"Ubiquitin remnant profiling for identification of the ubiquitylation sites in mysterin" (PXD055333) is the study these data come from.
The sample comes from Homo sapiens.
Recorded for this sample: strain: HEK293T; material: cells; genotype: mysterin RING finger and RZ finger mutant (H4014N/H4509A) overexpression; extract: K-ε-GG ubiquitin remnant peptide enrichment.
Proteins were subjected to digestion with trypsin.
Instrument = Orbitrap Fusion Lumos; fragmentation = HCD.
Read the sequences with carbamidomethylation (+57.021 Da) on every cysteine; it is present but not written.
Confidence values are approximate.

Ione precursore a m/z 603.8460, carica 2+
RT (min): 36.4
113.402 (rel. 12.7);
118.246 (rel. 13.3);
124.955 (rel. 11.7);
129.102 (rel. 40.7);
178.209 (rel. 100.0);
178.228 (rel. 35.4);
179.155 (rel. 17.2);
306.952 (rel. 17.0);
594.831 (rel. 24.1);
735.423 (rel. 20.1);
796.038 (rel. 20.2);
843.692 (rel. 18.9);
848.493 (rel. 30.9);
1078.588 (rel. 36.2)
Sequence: KTELGAK[+114.0429]AFK
Reliability: probable
Other candidates: n/a
Molecular formula: C54H91N15O16 | Backbone bonds with an ion: 3 of 9 | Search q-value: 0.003 | From protein: Eukaryotic translation initiation factor 3 subunit A (EIF3A, Q14152)
Interpreted peaks: 129.102 y1-H2O, 1078.588 y9, 848.493 y7, 594.831 prec-H2O^2+, 735.423 y6